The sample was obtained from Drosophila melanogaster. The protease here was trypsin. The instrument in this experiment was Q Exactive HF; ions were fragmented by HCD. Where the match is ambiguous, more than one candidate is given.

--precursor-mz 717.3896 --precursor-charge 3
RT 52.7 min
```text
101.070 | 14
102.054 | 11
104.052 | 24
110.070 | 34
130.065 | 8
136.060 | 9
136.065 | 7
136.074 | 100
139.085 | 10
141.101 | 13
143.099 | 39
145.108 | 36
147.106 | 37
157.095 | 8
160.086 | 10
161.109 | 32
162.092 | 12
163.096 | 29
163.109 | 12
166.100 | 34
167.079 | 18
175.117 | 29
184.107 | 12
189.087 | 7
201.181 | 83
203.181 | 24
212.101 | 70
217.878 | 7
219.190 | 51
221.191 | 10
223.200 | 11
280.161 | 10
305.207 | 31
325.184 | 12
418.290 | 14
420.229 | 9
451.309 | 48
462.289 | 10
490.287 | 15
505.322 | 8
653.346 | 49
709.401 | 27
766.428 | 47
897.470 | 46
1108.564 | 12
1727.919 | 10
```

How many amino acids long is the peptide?
The peptide has 14 residues.

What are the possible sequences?
(itraq8)-GQYLMPNIGYGSNK(itraq8)
Match confidence: secure

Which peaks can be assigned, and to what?
ion	m/z
imm. Q	101.070
imm. M	104.052
imm. Y	136.074
intact tag	305.207
internal PNI	325.184
y1	451.309
a2	462.289
b2	490.287
b3	653.346
y4	709.401
b4	766.428
b5	897.470
b7	1108.564

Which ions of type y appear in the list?
y1 and y4.